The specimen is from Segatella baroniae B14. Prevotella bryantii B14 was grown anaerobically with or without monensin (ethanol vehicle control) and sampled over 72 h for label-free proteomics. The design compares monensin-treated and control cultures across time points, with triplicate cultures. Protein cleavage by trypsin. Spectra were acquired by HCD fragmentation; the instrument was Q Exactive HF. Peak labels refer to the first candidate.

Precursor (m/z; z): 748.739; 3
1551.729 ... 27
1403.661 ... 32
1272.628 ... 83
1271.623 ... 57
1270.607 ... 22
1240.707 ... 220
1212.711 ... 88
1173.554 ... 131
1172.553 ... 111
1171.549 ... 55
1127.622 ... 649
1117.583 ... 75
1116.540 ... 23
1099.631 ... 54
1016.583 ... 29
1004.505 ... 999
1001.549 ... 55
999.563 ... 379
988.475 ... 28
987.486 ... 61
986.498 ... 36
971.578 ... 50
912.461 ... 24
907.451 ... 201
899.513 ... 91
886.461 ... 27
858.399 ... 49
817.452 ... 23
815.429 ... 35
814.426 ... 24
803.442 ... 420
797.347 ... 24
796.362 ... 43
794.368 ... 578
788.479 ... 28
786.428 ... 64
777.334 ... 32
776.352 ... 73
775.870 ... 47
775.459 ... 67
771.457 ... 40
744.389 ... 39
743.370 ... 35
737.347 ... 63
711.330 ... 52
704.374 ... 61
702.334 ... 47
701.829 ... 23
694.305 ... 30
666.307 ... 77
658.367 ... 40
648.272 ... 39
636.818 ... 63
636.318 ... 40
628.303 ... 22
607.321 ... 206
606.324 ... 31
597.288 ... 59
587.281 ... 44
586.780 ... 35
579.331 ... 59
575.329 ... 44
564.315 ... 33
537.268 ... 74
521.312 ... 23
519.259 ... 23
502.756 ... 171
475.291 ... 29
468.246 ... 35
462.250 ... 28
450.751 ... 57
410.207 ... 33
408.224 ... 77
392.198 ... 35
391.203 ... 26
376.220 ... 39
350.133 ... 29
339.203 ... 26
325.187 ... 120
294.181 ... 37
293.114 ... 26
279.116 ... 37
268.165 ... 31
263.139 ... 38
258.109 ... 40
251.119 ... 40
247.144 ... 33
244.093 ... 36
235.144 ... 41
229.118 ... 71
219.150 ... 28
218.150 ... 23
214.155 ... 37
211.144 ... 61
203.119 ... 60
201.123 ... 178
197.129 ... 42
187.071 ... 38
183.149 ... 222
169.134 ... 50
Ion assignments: {"294.181": "y2", "408.224": "y3", "537.268": "y4", "666.307": "y5", "737.347": "y6", "794.368": "y7", "907.451": "y8", "1004.505": "y9", "502.756": "y9 2+", "1117.583": "y10", "229.118": "b2", "607.321": "b6", "704.374": "b7", "803.442": "b8", "450.751": "b9 2+", "999.563": "b10", "1127.622": "b11", "564.315": "b11 2+", "1240.707": "b12", "519.259": "y4-H2O", "776.352": "y7-H2O", "986.498": "y9-H2O", "987.486": "y9-NH3", "201.123": "a2", "1099.631": "a11", "1212.711": "a12", "169.134": "int PV-CO", "183.149": "int IP-CO", "197.129": "int PV", "211.144": "int IP", "258.109": "int GAE", "268.165": "int PIG", "325.187": "int PVQ", "339.203": "int QIP", "468.246": "int PIGAE", "521.312": "int PVPVQ", "597.288": "int PIGAEE"}
Proposed peptide: DILGAHPVPVQIPIGAEENFK
How sure: 99%
Mods: none | Formula: C103H162N26O30 | Intensity explained: 68% | Bond coverage: 15 of 20 | Source protein: Elongation factor G (fusA, D8E063) | Residues whose order the peaks leave open: D1-I2, L3-H6, F20-K21
Likely co-fragmented peptide: GDAGEYVFMVGDNAAHMVGTAK (3+), giving y2 218.150, b3 244.093, y4 376.220, y5 475.291, y6 606.324, y8 814.426, y12 1171.549